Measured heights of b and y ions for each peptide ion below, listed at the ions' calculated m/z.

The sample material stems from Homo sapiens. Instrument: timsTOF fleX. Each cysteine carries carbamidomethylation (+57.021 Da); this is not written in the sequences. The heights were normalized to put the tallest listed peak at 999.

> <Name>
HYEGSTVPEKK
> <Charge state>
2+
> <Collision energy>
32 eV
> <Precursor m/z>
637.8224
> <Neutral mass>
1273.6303
Peak m/z	norm. int.	Ion
275.208	665	y2+
301.130	472	b2+
404.250	225	y3+
430.172	280	b3+
487.194	247	b4+
501.303	999	y4+
574.226	280	b5+
600.372	236	y5+
675.273	305	b6+
774.342	916	b7+
788.451	323	y7+
845.473	287	y8+
871.394	207	b8+
974.515	534	y9+
1000.437	352	b9+
1128.532	200	b10+
1137.579	294	y10+

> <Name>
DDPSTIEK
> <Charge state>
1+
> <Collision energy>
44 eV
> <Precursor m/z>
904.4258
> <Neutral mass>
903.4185
Peak m/z	norm. int.	Ion
490.287	654	y4+
629.278	460	b6+
674.372	999	y6+
758.320	446	b7+
789.399	367	y7+

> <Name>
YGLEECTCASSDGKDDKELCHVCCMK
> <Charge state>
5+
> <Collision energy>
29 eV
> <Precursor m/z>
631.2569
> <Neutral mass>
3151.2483
Peak m/z	norm. int.	Ion
221.092	402	b2+
417.675	694	y6++
438.184	166	y3+
463.219	597	b4+
592.261	166	b5+
598.215	541	y4+
682.801	513	y10++
697.283	201	y5+
752.292	999	b6+
797.828	319	y12++
834.342	291	y6+
837.325	395	b15++
853.340	395	b7+
861.875	444	y13++
890.386	437	y14++
947.899	562	y15++
1013.370	257	b8+
1084.407	493	b9+
1107.457	361	y8+

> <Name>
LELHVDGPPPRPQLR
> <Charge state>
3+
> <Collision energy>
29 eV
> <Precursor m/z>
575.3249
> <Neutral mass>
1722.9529
Peak m/z	norm. int.	Ion
243.134	73	b2+
288.203	27	y2+
335.211	24	y5++
356.218	28	b3+
382.701	10	b7++
383.738	38	y6++
431.227	30	b8++
432.264	59	y7++
479.753	7	b9++
480.791	187	y8++
493.277	116	b4+
509.301	819	y9++
513.314	69	y4+
566.815	767	y10++
592.345	191	b5+
606.330	47	b11++
616.349	999	y11++
654.857	10	b12++
684.878	630	y12++
707.372	99	b6+
718.886	20	b13++
741.420	375	y13++
764.394	87	b7+
766.468	22	y6+
775.428	33	b14++
805.942	62	y14++
861.446	4	b8+
863.521	27	y7+
958.499	36	b9+
960.574	16	y8+
1017.595	34	y9+
1055.552	24	b10+
1132.622	12	y10+
1211.653	18	b11+
1308.706	19	b12+

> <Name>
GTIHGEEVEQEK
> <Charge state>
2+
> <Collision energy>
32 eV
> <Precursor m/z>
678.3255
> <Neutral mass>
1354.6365
Peak m/z	norm. int.	Ion
409.219	182	b4+
466.241	91	b5+
595.283	309	b6+
632.325	999	y5+
724.326	518	b7+
761.368	608	y6+
823.394	836	b8+
947.432	836	y8+
952.437	400	b9+
1080.496	736	b10+
1084.491	436	y9+
1209.538	500	b11+

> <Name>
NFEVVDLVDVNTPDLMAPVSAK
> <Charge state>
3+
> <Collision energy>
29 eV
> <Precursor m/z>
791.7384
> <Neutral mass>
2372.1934
Peak m/z	norm. int.	Ion
262.119	564	b2+
305.182	404	y3+
391.161	564	b3+
490.230	419	b4+
501.303	915	y5+
514.776	831	y10++
565.300	686	y11++
572.340	435	y6+
589.298	755	b5+
622.321	999	y12++
671.855	587	y13++
703.381	488	y7+
704.325	397	b6+
729.369	397	y14++
778.903	610	y15++
817.409	328	b7+
892.959	572	y17++
916.477	519	b8+
942.493	862	y18++
992.027	755	y19++
1028.544	679	y10+
1031.504	419	b9+
1056.548	549	y20++
1129.592	526	y11+
1130.573	191	b10+
1243.635	580	y12+
1244.616	679	b11+
1345.663	76	b12+
1457.730	183	y14+